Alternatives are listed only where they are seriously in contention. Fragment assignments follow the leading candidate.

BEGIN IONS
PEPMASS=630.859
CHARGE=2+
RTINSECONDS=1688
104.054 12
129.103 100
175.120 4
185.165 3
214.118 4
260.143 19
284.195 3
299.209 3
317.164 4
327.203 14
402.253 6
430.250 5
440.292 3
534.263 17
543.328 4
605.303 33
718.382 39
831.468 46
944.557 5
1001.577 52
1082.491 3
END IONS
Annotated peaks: {"y11": 1001.577, "y9": 831.468, "y8": 718.382, "y7": 605.303, "b2": 260.143, "y6": 534.263, "immonium M": 104.054, "a4": 402.253, "b4": 430.250, "y10": 944.557, "y1": 175.120, "b3": 317.164, "b5": 543.328, "internal-GII": 284.195, "internal-KGI": 299.209}
First choice: MKGIILAGGSGTR (99%)
Chemical formula: C53H97N17O16S
Calculated monoisotopic mass: 1259.7020 Da
Matched intensity: 66%
Backbone bonds with an ion: 7 of 12
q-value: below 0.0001
Order taken from the database: M1-K2, G8-T12

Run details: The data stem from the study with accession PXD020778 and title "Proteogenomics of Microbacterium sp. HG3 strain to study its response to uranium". The sample was prepared from Microbacterium sp. Sample conditions: strain: HG3. Digestion of the proteins employed trypsin. Instrument = Q Exactive HF.